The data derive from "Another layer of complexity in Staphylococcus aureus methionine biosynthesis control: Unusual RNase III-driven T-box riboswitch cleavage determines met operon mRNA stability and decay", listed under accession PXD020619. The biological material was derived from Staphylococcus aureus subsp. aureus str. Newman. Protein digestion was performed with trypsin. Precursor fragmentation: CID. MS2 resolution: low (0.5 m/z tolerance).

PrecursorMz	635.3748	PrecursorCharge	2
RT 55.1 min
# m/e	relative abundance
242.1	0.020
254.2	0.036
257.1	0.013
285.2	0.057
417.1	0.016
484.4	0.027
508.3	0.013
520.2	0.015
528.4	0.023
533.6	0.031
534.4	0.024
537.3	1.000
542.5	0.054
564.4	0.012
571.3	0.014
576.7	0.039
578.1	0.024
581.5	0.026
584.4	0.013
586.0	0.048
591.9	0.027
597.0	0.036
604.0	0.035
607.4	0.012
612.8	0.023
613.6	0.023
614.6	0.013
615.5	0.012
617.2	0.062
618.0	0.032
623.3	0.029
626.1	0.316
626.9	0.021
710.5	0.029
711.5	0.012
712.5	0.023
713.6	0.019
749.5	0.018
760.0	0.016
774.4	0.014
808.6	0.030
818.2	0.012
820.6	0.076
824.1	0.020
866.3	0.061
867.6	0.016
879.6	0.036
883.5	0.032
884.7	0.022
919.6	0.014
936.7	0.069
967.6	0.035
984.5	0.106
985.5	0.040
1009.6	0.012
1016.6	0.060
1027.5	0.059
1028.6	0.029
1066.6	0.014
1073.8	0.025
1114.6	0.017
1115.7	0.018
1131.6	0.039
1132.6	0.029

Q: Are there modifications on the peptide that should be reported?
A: Yes: a heavy SILAC label on K13.

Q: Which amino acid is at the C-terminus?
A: It is lysine (K).

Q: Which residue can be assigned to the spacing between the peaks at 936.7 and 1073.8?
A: Measured gap 137.1 versus residue mass 137.1: a match to histidine (H).

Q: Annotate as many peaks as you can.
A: 254.2 y(2), 537.3 y(11)^2, 581.5 y(5), 586.0 y(12)^2, 626.1 precursor-H2O^2, 808.6 y(8), 879.6 y(9), 936.7 y(10), 1016.6 b(11), 1073.8 y(11), 1115.7 b(12)

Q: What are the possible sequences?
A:
#1 VPHGAGGIVLDVK(+8.01) - very strong, 99%

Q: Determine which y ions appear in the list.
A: y2, y5, y8, y9, y10, y11 and y12.

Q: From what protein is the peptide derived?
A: DNA-directed RNA polymerase subunit beta (rpoB, A6QEJ4), residues 878 to 890.

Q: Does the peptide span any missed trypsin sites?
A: Zero.